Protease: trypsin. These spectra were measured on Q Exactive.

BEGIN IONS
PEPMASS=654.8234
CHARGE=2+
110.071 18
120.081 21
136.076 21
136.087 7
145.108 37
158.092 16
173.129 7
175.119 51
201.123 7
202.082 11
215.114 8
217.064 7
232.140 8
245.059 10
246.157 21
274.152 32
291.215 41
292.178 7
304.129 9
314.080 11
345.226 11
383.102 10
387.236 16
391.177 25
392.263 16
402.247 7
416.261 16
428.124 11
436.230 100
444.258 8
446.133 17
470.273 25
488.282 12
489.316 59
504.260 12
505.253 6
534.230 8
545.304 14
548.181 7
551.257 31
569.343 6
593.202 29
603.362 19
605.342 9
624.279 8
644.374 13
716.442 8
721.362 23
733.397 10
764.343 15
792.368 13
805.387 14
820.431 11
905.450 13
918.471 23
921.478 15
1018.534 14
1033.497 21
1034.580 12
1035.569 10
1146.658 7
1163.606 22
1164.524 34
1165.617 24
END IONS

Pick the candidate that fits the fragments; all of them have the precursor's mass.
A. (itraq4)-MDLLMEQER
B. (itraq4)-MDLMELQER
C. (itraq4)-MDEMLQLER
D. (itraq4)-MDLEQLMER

(itraq4)-MDLMELQER, listed as B. Matched b and y ion counts: 6 for A, 8 for B, 6 for C and 6 for D.

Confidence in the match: high, 99%
Labelled peaks:
175.119 y1 +R
545.304 y4 +LQE
805.387 y6 +ME
918.471 y7 +L
1033.497 y8 +D
391.177 b2 +(itraq4)-MD
504.260 b3 +L
764.343 b5 +ME
158.092 y1-17
145.108 tag ion